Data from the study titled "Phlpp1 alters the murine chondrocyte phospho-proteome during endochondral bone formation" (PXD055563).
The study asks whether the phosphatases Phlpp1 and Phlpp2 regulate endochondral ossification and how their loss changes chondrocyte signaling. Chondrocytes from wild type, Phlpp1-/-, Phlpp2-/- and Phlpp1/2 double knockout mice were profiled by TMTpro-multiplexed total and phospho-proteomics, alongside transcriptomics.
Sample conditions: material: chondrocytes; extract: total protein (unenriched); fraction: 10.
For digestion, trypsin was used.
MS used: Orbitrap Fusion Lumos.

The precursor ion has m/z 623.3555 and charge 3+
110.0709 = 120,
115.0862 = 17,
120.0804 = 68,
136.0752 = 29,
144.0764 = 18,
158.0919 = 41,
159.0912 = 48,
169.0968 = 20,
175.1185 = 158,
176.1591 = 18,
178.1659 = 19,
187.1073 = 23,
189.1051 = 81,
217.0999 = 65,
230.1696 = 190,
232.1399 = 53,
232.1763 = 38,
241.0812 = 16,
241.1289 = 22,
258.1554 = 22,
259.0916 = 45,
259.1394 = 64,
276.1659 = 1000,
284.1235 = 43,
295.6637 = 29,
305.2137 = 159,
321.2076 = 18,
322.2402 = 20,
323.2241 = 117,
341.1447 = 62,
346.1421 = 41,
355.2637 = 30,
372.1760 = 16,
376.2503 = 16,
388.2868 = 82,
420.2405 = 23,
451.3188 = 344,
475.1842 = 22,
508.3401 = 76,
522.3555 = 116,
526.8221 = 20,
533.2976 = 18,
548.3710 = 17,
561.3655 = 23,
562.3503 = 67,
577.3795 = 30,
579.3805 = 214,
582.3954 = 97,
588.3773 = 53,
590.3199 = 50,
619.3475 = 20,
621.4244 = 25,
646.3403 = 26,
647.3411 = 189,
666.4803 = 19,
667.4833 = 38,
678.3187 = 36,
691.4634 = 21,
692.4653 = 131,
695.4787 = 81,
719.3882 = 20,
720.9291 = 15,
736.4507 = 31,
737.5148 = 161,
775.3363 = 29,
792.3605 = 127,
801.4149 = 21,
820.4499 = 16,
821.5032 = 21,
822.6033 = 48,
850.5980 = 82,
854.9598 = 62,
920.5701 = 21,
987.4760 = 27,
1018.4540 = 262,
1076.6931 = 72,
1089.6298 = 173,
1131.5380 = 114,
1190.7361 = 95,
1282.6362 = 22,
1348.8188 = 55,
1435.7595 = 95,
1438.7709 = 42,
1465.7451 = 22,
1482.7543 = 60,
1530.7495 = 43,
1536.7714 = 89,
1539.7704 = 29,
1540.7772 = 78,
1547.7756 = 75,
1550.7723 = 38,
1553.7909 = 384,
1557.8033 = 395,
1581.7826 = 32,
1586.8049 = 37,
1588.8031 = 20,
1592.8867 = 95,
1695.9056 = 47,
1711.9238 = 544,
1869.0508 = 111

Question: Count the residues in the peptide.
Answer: A total of 10 residues.

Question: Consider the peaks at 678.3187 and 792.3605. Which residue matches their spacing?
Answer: The gap amounts to 114.0418; the matching residue is asparagine (N) at residue mass 114.0429.

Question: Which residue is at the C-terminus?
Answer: The residue is arginine (R).

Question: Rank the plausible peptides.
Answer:
1) [TMTpro]-K[TMTpro]LPENWTDTR	confident, 99%

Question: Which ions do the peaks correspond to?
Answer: 175.1185 (y1); 276.1659 (y2); 678.3187 (y5); 792.3605 (y6); 1018.4540 (y8); 1131.5380 (y9); 737.5148 (b1); 850.5980 (b2); 1076.6931 (b4); 1190.7361 (b5); 1592.8867 (b8); 158.0919 (y1-NH3); 258.1554 (y2-H2O); 259.1394 (y2-NH3); 775.3363 (y6-NH3); 822.6033 (a2); 341.1447 (int PEN); 159.0912 (imm(W)); 305.2137 (intact tag)

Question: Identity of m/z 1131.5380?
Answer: m/z 1131.5380 is due to y9, that is, the last 9 residues (LPENWTDTR), charge 1+.